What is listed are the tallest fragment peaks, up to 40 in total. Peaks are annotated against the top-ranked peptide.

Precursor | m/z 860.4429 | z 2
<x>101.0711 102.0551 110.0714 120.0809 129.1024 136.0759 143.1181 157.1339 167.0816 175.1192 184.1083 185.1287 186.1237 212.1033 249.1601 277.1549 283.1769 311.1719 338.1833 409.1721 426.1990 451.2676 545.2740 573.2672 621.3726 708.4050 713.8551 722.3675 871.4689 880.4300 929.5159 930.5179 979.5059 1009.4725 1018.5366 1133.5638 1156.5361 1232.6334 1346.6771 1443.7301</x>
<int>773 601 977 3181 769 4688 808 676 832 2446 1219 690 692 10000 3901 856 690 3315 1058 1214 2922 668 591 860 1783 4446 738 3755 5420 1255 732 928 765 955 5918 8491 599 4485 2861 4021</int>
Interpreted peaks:
m/z 175.1192: y1 +R
m/z 338.1833: y2 +Y
m/z 451.2676: y3 +I
m/z 621.3726: y5 +GL
m/z 708.4050: y6 +S
m/z 871.4689: y7 +Y
m/z 1018.5366: y8 +F
m/z 1133.5638: y9 +D
m/z 1232.6334: y10 +V
m/z 1346.6771: y11 +N
m/z 1443.7301: y12 +P
m/z 722.3675: y12++
m/z 277.1549: b2 +LY
m/z 1156.5361: b10
m/z 713.8551: y12-NH3++
m/z 249.1601: a2
m/z 184.1083: internal PN-CO
m/z 212.1033: internal PN
m/z 311.1719: internal PNV
m/z 426.1990: internal PNVD
m/z 573.2672: internal PNVDF
m/z 120.0809: immonium F
m/z 136.0759: immonium Y
First choice: LYPNVDFYSGLIYR, 99%
Mods: none | Error: +2.6 ppm | Share of listed intensity explained: 85% | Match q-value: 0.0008 | Observed mass: 1718.871 Da

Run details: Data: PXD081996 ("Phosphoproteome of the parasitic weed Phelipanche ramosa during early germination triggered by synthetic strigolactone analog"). The sample: organism: Phelipanche ramosa; material: seeds. Protease for the digest: trypsin. Precursors were fragmented using HCD; instrument: Orbitrap Exploris 240.